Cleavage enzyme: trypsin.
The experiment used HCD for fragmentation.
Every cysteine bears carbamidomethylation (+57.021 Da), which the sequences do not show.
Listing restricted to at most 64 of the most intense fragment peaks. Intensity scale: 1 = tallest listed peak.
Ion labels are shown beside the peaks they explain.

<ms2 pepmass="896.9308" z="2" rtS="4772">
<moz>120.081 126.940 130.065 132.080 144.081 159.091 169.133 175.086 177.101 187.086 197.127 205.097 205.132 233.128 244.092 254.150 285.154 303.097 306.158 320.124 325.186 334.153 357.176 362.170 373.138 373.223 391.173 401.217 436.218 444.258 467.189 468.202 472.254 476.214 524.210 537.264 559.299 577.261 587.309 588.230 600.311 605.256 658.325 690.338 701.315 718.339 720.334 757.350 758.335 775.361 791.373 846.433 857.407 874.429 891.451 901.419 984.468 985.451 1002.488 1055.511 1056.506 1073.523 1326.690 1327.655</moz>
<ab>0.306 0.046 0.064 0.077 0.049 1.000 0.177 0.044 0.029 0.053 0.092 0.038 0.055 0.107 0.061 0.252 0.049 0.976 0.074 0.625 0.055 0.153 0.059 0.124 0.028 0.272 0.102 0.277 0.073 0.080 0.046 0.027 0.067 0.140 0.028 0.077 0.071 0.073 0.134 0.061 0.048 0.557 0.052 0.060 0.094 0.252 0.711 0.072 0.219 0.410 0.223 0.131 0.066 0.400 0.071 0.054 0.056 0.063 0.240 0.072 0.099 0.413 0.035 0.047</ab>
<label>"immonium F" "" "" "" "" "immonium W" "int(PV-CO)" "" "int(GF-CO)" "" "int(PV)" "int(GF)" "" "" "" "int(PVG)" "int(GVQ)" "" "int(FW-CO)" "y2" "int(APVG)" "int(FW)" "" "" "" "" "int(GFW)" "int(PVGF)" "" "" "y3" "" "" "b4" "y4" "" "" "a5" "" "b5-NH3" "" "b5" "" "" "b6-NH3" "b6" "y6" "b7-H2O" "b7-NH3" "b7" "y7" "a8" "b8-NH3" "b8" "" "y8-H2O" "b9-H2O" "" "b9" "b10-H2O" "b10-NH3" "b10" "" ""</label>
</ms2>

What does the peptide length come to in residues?
It has 16 residues.

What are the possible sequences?
1. AFEQELGVQAPVGFWD (99%)

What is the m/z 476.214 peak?
Peak at m/z 476.214, assigned b4: the first 4 residues (AFEQ), charge 1+.

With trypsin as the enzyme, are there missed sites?
Missed sites: 0.

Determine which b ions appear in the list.
b4, b5, b6, b7, b8, b9 and b10.